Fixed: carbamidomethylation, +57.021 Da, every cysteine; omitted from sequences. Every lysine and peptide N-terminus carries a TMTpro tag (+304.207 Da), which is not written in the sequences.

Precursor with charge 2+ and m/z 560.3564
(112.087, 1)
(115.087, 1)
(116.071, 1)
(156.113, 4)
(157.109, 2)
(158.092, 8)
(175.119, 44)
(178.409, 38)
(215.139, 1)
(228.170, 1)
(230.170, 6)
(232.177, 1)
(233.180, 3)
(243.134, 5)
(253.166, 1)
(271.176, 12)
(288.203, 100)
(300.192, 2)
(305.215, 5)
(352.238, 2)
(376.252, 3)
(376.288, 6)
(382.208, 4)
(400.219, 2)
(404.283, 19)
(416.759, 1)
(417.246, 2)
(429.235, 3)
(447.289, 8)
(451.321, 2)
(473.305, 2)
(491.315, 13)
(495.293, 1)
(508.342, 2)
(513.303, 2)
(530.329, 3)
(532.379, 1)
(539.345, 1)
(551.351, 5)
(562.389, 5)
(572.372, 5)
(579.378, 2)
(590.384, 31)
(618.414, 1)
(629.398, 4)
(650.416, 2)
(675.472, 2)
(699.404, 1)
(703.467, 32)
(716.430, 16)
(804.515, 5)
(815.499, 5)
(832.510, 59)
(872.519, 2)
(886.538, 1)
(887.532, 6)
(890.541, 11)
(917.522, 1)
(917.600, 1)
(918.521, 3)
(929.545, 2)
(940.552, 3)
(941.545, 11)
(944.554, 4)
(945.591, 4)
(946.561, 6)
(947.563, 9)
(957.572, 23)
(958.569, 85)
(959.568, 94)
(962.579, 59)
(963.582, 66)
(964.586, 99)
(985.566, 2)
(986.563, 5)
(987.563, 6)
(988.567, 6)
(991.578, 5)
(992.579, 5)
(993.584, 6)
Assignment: VSVLELR 0.99
PTMs: only the fixed ones
Formula: C44[13C]7H91N11[15N]2O14
Precursor error: -0.1 ppm
Explained intensity: 39%
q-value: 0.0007
Observed mass: 1118.698 Da
Stretches of unproven order: none
Interpreted peaks: 175.119 [y1] | 288.203 [y2] | 417.246 [y3] | 530.329 [y4] | 629.398 [y5] | 716.430 [y6] | 404.283 [b1] | 491.315 [b2] | 590.384 [b3] | 703.467 [b4] | 832.510 [b5] | 945.591 [b6] | 157.109 [y1-H2O] | 158.092 [y1-NH3] | 271.176 [y2-NH3] | 400.219 [y3-NH3] | 513.303 [y4-NH3] | 699.404 [y6-NH3] | 473.305 [b2-H2O] | 572.372 [b3-H2O] | 376.288 [a1] | 562.389 [a3] | 675.472 [a4] | 804.515 [a5] | 917.600 [a6] | 551.351 [precursor-H2O²⁺] | 300.192 [int(SVL)] | 429.235 [int(SVLE)] | 112.087 [imm. R-NH3] | 305.215 [tag ion]
Likely interfering peptide: ISIEGNIAAGK/3 at m/z 561.01, with 451.321 [y1] | 508.342 [y2] | 579.378 [y3] | 618.414 [b3] | 650.416 [y4] | 918.521 [b6]

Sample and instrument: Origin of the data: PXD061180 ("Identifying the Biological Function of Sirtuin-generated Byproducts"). Derived from Homo sapiens. The sample: strain: HCT116; material: cell lysate; extract: soluble fraction after 48-58 °C heat gradient; multiplexed treatments: water control, O-acetyl-ADP-ribose, ADP-ribose, nicotinamide, NAD, AMP (1 mM each). Protease for the digest: trypsin. The instrument was Orbitrap Fusion Lumos, and the fragmentation method was HCD.